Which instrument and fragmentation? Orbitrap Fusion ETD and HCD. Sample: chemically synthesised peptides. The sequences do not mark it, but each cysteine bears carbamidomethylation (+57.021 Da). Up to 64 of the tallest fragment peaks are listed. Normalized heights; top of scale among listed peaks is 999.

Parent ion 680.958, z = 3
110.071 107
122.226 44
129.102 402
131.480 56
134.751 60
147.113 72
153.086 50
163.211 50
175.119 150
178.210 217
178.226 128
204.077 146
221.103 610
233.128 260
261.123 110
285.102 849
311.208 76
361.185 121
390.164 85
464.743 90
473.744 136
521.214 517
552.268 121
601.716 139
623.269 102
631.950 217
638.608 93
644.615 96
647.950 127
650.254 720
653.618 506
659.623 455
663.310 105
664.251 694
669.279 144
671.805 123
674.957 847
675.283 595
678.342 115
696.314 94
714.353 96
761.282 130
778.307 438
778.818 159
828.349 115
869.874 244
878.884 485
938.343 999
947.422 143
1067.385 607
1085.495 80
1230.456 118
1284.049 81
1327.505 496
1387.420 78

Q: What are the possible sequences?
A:
- M[Oxidation]HTVKTPYECQECGER | 99%

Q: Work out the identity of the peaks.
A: 175.119 -> y1 +R, 361.185 -> y3 +GE, 521.214 -> y4 +C, 650.254 -> y5 +E, 778.307 -> y6 +Q, 938.343 -> y7 +C, 1067.385 -> y8 +E, 1230.456 -> y9 +Y, 1327.505 -> y10 +P, 664.251 -> y10++, 778.818 -> y12++ +KT, 828.349 -> y13++ +V, 878.884 -> y14++ +T, 947.422 -> y15++ +H, 631.950 -> y15+++, 285.102 -> b2 +M[Oxidation]H, 714.353 -> b6, 552.268 -> b9++ +PYE, 696.314 -> b11++ +CQ, 761.282 -> y6-NH3, 869.874 -> y14-H2O++, 221.103 -> b2-CH4SO, 1085.495 -> b9-H2O, 623.269 -> b10-H2O++, 659.623 -> parent-CH4SO+++, 674.957 -> parent-H2O+++, 675.283 -> parent-NH3+++, 233.128 -> PY-CO internal, 261.123 -> PY internal, 390.164 -> PYE internal, 110.071 -> imm(H)